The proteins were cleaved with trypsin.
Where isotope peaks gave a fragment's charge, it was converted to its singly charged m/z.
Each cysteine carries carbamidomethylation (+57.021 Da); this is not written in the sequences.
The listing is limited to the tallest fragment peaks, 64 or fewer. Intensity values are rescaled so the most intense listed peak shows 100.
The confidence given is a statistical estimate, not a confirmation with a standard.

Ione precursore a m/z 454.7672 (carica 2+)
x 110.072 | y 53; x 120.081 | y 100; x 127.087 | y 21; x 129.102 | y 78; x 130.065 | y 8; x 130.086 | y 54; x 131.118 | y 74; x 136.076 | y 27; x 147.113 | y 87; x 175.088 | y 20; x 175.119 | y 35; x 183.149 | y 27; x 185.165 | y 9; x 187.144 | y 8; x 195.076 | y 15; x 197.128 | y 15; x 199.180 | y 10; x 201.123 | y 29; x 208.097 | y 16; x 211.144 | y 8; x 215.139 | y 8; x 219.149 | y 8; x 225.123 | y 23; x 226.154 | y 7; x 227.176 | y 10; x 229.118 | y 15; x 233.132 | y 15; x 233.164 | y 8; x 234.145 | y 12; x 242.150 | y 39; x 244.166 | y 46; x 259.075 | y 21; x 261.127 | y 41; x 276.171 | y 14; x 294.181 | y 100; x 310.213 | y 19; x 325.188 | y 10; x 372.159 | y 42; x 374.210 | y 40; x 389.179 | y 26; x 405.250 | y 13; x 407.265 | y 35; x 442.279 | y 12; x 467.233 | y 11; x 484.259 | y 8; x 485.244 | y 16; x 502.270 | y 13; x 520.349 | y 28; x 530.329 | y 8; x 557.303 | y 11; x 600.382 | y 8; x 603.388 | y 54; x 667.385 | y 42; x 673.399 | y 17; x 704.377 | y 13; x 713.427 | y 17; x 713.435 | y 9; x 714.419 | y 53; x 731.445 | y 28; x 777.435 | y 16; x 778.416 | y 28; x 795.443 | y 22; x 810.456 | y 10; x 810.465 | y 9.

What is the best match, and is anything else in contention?
1) LQM[+15.9949]LLFK (prob. 99%)

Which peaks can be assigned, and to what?
  120.081 imm. F
  129.102 y1-H2O
  130.086 y1-NH3
  147.113 y1
  225.123 b2-NH3
  242.150 b2
  276.171 y2-H2O
  294.181 y2
  325.188 b3-CH4SO
  372.159 b3-NH3
  374.210 internal M[+15.9949]LL
  407.265 y3
  484.259 b4-H2O
  485.244 b4-NH3
  502.270 b4
  520.349 y4
  603.388 y5-CH4SO
  667.385 y5
  731.445 y6-CH4SO
  778.416 y6-NH3
  795.443 y6